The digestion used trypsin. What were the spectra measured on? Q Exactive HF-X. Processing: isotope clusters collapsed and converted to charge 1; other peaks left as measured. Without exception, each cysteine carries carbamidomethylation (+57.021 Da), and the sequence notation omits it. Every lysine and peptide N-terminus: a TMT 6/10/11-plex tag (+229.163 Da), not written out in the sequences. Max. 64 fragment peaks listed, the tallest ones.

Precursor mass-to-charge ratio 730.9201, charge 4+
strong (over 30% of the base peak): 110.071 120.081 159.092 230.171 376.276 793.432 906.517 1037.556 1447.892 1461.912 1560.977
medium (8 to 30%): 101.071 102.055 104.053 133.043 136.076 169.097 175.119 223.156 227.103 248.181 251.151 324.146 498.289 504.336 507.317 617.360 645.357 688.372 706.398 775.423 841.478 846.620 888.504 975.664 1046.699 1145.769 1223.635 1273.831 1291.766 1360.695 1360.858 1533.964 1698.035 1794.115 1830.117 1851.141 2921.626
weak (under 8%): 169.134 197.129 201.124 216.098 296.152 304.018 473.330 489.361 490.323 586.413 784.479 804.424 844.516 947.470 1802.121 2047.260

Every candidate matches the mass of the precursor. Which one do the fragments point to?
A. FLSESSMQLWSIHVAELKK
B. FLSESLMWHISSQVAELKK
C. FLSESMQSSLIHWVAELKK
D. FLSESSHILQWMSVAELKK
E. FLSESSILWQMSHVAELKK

B, sequence FLSESLMWHISSQVAELKK.

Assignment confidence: 99%
Peak annotations: 110.07 = immonium H, 1447.89 = y9, 230.17 = tag ion, 1037.56 = b7, 376.28 = y1, 159.09 = immonium W, 1560.98 = y10, 906.52 = b6, 793.43 = b5, 120.08 = immonium F, 1360.86 = y8, 1046.70 = y5, 1698.04 = y11, 1223.64 = b8, 223.16 = int. HI-CO, 101.07 = immonium Q, 104.05 = immonium M, 846.62 = y3, 251.15 = int. HI, 706.40 = b4, 324.15 = int. WH, 1360.70 = b9, 888.50 = b6-H2O, 102.06 = immonium E, 775.42 = b5-H2O, 1145.77 = y6, 975.66 = y4, 1273.83 = y7, 216.10 = int. SQ, 201.12 = int. LS, 296.15 = int. WH-CO, 490.32 = b2